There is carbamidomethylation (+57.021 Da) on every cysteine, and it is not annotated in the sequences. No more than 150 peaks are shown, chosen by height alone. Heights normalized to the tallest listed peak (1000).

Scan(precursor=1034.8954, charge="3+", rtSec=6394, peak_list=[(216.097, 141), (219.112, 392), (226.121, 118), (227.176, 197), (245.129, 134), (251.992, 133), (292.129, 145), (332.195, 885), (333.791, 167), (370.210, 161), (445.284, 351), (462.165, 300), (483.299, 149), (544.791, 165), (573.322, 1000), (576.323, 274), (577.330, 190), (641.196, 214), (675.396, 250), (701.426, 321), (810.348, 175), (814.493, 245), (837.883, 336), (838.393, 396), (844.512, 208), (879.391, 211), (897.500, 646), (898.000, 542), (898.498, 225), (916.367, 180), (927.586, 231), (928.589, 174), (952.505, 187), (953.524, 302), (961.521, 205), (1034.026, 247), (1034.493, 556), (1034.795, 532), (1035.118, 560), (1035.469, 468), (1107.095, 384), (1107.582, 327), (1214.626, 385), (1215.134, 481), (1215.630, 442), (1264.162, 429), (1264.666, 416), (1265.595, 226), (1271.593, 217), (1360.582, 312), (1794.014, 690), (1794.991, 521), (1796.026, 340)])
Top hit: AFLLMVSQYQQPQENEVAVLLKPISEK (90%)
Mods: none; Molecular formula: C141H228N34O42S; Mass error: +5.6 ppm; Intensity explained: 56%; Backbone bonds with an ion: 12 of 26; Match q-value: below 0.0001; Species: Mus musculus; Order not shown by the fragments: A1-F2, S7-Q8, Y9-Q10, P12-V19, P23-K27
Ion assignments: y(5)+ = 573.322, y(6)+ = 701.426, y(7)+ = 814.493, y(8)+ = 927.586, y(16)+ = 1794.014, y(16)++ = 897.500, y(17)++ = 961.521, y(19)++ = 1107.095, y(21)++ = 1214.626, y(22)++ = 1264.162, b(2)+ = 219.112, b(3)+ = 332.195, b(4)+ = 445.284, b(5)+ = 576.323, b(6)+ = 675.396, int. SQ = 216.097, int. LL = 227.176, int. LM = 245.129, int. QY = 292.129, b(5)+ 13C = 577.330, y(16)++ 13C = 898.000, y(16)++ 13C2 = 898.498, y(8)+ 13C = 928.589, y(21)++ 13C = 1215.134, y(21)++ 13C2 = 1215.630, y(22)++ 13C = 1264.666

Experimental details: The sample derives from Mus musculus. Conditions of this sample: material: brain tryptic digest; dose: 100 ng peptide injected. Digestion of the proteins employed trypsin. Spectra were acquired by HCD fragmentation; the instrument was Q Exactive.